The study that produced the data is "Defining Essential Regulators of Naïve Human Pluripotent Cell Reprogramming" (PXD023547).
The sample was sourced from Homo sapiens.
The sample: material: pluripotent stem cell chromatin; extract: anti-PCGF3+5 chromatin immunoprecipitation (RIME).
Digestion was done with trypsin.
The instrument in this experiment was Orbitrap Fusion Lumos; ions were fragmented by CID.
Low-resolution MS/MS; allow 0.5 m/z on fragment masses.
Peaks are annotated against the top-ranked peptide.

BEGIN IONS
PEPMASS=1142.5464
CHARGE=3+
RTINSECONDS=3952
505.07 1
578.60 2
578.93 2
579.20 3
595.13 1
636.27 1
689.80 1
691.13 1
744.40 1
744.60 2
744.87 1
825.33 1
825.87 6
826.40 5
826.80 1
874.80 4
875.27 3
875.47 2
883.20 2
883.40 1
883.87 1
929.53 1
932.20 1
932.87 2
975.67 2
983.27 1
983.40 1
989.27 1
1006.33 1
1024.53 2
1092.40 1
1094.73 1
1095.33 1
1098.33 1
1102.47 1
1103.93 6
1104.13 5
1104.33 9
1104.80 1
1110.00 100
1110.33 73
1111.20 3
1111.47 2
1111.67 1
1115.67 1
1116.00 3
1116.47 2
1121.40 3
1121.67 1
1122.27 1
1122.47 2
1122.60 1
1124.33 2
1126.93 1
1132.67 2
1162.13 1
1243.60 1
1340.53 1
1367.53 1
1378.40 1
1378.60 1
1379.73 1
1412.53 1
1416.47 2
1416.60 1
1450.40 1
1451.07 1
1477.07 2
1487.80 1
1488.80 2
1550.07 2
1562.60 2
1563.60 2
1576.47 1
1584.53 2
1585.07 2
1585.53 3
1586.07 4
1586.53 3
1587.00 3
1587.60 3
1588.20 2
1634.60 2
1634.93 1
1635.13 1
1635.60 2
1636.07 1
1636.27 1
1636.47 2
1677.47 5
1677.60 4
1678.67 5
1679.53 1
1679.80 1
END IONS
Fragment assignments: y5^2 (578.93) | y8 +FS(ph)D (1585.53) | y9^2 +Y (874.80) | b7 (1121.40) | b11 (1562.60) | b12 +D (1677.47) | y9-H3PO4^2 (825.87) | y14-H3PO4^2 (1103.93) | parent-H3PO4^3 (1110.00) | b11 iso1 (1563.60)
Assignment: (tmtpro)-AEGEWEDQEALDYFS(ph)DK(tmtpro)ESGK(tmtpro) (0.90)
Modifications: a TMTpro tag on the N-terminus, phosphorylation on S15, a TMTpro tag on K17 and a TMTpro tag on K21
Chemical formula: C129[13C]21H225N28[15N]6O54P
Monoisotopic mass: 3424.6170 Da
Precursor mass error: +0.1 ppm
Protein: Bcl-2-associated transcription factor 1 (BCLAF1, Q9NYF8)
Residues: 371-391
Stretches of unproven order: A1-D7, Q8-L11, F14-D16, K17-K21